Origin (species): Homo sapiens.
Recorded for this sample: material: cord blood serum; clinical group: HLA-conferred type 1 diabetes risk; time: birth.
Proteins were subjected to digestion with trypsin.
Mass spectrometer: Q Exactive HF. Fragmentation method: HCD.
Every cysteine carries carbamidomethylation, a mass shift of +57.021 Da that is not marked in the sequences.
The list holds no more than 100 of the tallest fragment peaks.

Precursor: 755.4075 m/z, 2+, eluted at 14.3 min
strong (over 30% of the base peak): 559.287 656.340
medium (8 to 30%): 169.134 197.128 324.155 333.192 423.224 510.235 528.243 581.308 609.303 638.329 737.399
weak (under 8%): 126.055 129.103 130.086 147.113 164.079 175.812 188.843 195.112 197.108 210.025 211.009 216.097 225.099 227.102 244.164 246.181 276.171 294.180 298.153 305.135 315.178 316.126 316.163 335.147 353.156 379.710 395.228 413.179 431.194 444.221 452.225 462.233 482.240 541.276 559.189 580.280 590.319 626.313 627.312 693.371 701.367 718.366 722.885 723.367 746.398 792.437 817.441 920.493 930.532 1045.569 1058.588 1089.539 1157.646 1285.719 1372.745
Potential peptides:
  HSQVQLVQSGAEVK [99%]
Mods: none
Molecular formula: C64H108N20O22
Theoretical neutral mass: 1508.7947 Da
Error: +3.8 ppm
Bond coverage: 10 of 13
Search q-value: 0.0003
Cleavage: one end was not made by the enzyme
Residues whose order the peaks leave open: S9-E12
Ions assigned: b11-H2O++ = 559.287; b2 = 225.099; y1 = 147.113; y1-H2O = 129.103; b7 = 792.437; y2 = 246.181; y6 = 590.319; y11 = 1157.646; y1-NH3 = 130.086; b6 = 693.371; b4 = 452.225; y8 = 817.441; y10 = 1058.588; b3 = 353.156; y9 = 930.532; b3-H2O = 335.147; precursor-H2O++ = 746.398; y13 = 1372.745; y12 = 1285.719; b5 = 580.280; b8 = 920.493; y7 = 718.366